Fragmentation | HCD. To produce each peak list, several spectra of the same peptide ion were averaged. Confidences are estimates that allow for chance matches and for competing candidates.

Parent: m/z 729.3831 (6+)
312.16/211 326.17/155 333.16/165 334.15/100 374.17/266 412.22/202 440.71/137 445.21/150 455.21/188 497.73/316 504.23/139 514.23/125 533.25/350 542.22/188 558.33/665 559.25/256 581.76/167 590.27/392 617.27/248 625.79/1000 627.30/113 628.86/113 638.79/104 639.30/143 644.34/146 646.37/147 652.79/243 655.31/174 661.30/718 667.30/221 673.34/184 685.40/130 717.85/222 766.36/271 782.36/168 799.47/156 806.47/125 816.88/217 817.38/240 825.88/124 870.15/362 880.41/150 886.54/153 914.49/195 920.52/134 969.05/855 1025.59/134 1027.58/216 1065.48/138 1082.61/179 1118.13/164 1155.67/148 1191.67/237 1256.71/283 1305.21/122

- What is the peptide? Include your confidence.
  HHQTYVNNANAALESLPEFANLPVEELITKLDQLPADKK - 0.99

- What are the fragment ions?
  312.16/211 [none] 326.17/155 [internal PVE] 333.16/165 [internal FAN] 334.15/100 [b5^2+] 374.17/266 [internal PEF] 412.22/202 [internal PADK] 440.71/137 [b7^2+] 445.21/150 [internal PEFA] 455.21/188 [internal PVEE] 497.73/316 [b8^2+] 504.23/139 [b4] 514.23/125 [none] 533.25/350 [b9^2+] 542.22/188 [none] 558.33/665 [y5] 559.25/256 [internal PEFAN] 581.76/167 [b10-NH3^2+] 590.27/392 [b10^2+] 617.27/248 [b11-NH3^2+] 625.79/1000 [b11^2+] 627.30/113 [none] 628.86/113 [y11^2+] 638.79/104 [none] 639.30/143 [a5] 644.34/146 [none] 646.37/147 [y17^3+] 652.79/243 [b12-NH3^2+] 655.31/174 [none] 661.30/718 [b12^2+] 667.30/221 [b5] 673.34/184 [none] 685.40/130 [y12^2+] 717.85/222 [b13^2+] 766.36/271 [b6] 782.36/168 [b14^2+] 799.47/156 [y7] 806.47/125 [y14^2+] 816.88/217 [b15-H2O^2+] 817.38/240 [b15-H2O^2+ isotope] 825.88/124 [b15^2+] 870.15/362 [y23^3+] 880.41/150 [b7] 886.54/153 [none] 914.49/195 [y8] 920.52/134 [y16^2+] 969.05/855 [y17^2+] 1025.59/134 [y18^2+] 1027.58/216 [y9] 1065.48/138 [b9] 1082.61/179 [y19^2+] 1118.13/164 [y20^2+] 1155.67/148 [y10] 1191.67/237 [y21^2+] 1256.71/283 [y11] 1305.21/122 [none]

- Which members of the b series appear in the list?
  b4, b5, b6, b7, b8, b9, b10, b11, b12, b13, b14 and b15.

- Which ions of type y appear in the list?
  y5, y7, y8, y9, y10, y11, y12, y14, y16, y17, y18, y19, y20, y21 and y23.

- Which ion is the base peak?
  The annotation at m/z 625.79 is b11^2+, which stands for the first 11 residues (HHQTYVNNANA), charge 2+.

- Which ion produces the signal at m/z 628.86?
  The peak at m/z 628.86 belongs to y11^2+, i.e. the last 11 residues (TKLDQLPADKK), charge 2+.